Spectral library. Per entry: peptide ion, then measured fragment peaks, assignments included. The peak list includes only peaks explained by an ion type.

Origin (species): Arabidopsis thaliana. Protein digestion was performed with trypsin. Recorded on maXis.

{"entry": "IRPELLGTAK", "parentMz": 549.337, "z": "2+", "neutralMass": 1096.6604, "peakList": [[253.166, 21, "b(2)-NH3+"], [319.199, 44, "y(3)+"], [358.209, 22, "y(4)-H2O+"], [496.288, 51, "b(4)+"], [540.329, 72, "p-H2O++"], [581.375, 21, "a(5)+"], [609.371, 76, "b(5)+"], [722.455, 57, "b(6)+"], [779.477, 64, "b(7)+"], [828.484, 100, "y(8)+"], [852.532, 64, "a(8)+"], [862.517, 45, "b(8)-H2O+"], [880.523, 66, "b(8)+"], [923.563, 76, "a(9)+"], [951.561, 76, "b(9)+"]]}
Confidence: high, 99%